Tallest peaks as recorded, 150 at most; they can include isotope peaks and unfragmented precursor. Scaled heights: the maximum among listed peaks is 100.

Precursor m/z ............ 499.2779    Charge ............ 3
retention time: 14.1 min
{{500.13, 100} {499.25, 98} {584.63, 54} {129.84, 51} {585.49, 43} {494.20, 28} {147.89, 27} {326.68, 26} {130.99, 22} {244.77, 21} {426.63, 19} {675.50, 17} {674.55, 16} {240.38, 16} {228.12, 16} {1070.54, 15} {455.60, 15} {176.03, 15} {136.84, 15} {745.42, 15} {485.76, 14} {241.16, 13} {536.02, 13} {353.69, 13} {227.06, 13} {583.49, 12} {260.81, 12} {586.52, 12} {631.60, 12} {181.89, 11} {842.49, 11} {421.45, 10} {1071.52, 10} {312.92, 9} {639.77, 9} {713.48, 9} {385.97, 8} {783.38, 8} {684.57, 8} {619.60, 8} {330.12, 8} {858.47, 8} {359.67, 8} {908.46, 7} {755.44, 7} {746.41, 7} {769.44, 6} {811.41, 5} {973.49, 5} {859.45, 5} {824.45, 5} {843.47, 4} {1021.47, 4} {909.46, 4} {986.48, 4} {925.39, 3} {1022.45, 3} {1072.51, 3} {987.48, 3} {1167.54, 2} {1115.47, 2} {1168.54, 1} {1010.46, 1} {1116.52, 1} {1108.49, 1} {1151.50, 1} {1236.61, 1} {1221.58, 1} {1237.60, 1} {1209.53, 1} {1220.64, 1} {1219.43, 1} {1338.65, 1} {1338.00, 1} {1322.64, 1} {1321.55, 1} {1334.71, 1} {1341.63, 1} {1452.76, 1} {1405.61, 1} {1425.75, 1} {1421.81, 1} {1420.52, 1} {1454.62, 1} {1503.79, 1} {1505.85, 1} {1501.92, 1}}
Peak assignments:
b2 2+ 129.84
b2-H2O 240.38
y4 2+ 244.77
y9 2+ 536.02
y10 2+ 584.63
b12 2+ 675.50
y12 2+ 684.57
y6 713.48
b7 783.38
y7 842.49
y7 isotope 843.47
y8 973.49
y9 1070.54
y9 isotope 1071.52
y10 1167.54
y10 isotope 1168.54
Possible peptides:
#1 KEAPPMEKPEVIK (almost certain, 99%)
Chemical formula: C67H114N16O20S
Precursor mass error: +0.2 ppm
Bond coverage: 9 of 12
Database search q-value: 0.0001

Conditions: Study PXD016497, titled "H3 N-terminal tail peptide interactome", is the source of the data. organism=Xenopus laevis. Conditions of this sample: material: egg extract; extract: biotinylated H3.3 N-terminal tail peptide pull-down, streptavidin beads. Protease: trypsin. Mass spectrometer Orbitrap Fusion, fragmentation HCD. Fragments were measured at unit resolution, so match them within 0.5 m/z.